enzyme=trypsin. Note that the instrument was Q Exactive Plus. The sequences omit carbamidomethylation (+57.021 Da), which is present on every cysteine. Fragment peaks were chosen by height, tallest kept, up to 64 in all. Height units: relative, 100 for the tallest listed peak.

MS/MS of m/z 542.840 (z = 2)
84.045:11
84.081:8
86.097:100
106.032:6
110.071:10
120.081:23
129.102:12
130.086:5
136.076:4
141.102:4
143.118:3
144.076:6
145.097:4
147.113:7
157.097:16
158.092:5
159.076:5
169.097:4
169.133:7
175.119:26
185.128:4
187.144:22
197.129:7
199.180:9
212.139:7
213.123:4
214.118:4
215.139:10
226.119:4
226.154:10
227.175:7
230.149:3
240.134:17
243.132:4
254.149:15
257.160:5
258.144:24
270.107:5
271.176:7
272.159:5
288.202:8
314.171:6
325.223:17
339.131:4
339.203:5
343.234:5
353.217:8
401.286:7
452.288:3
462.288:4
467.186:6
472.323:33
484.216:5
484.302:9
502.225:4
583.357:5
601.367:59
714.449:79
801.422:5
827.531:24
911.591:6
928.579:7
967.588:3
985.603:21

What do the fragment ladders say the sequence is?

The 2+ precursor ion, m/z 542.840, has neutral mass 1083.665 Da.

Beginning at water plus a proton (19.018), read the y ions from the C-terminus:
y1 175.119: +156.101 = R
y2 288.202: +113.083 = L/I
y3 401.286: +113.084 = L/I
y4 472.323: +71.037 = A
y5 601.367: +129.044 = E
y6 714.449: +113.082 = L/I
y7 827.531: +113.082 = L/I
y8 928.579: +101.048 = T
y9 985.603: +57.024 = G
The gap from the last y ion to the whole peptide (MH+) is 99.07, which corresponds to V

b ladder as read from the N-terminus, with a proton (1.007) as the base:
b 157.097: +156.090 = a mass that would fit R, or G + V
b 258.144: +101.047 = T

The matched peptide reads VGTLLEAILR and has a calculated mass of 1083.665 Da. The steps do not tell L from I, so the letters chosen there are not shown by the ladders.

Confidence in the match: secure, 99%
Peak labels: 84.045 = immonium E-H2O; 86.097 = immonium L/I; 129.102 = a(2); 157.097 = b(2); 158.092 = y(1)-NH3; 159.076 = int. GT; 175.119 = y(1); 185.128 = int. AI; 187.144 = int. TL-CO; 197.129 = int. TL-H2O; 199.180 = int. LL-CO; 215.139 = int. TL; 227.175 = int. LL; 230.149 = a(3); 240.134 = b(3)-H2O; 243.132 = int. LE; 254.149 = int. GTL-H2O; 258.144 = b(3); 271.176 = y(2)-NH3; 272.159 = int. GTL; 288.202 = y(2); 314.171 = int. LEA; 353.217 = b(4)-H2O; 401.286 = y(3); 472.323 = y(4); 484.302 = y(9)-H2O^2; 583.357 = y(5)-H2O; 601.367 = y(5); 714.449 = y(6); 827.531 = y(7); 928.579 = y(8); 967.588 = y(9)-H2O; 985.603 = y(9)